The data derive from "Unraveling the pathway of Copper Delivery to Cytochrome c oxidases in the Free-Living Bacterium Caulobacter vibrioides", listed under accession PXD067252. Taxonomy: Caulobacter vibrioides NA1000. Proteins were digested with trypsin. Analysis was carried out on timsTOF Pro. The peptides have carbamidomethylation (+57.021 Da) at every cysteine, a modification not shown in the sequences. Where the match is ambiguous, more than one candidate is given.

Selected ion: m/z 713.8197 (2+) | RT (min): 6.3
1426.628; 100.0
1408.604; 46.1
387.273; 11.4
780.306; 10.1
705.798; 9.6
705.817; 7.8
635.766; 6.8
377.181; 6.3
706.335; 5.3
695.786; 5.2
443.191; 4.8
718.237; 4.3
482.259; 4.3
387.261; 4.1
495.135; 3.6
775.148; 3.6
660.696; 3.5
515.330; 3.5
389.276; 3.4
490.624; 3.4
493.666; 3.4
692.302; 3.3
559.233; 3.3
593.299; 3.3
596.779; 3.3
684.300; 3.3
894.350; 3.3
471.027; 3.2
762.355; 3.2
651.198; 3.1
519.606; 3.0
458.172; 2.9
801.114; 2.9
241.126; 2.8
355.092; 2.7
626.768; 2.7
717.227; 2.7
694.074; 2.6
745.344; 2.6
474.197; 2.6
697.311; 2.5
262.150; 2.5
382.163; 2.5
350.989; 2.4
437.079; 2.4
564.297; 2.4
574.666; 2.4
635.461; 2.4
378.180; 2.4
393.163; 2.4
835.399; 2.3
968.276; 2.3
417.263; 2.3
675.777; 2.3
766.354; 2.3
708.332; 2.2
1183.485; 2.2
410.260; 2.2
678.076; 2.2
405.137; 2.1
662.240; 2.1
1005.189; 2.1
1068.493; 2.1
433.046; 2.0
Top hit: RETYDDNRDSR - 0.90
Formula: C55H87N21O24
Calculated mass: 1425.6233 Da
Precursor error: +1.1 ppm
Bonds covered: 7 of 10
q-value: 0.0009
Species: Caulobacter vibrioides
Residues the ladder does not order: E2-D5
Peak labels: 1426.628: prec, 780.306: b6, 635.766: y10^2+, 377.181: y3, 894.350: b7, 762.355: y6, 626.768: b10^2+, 262.150: y2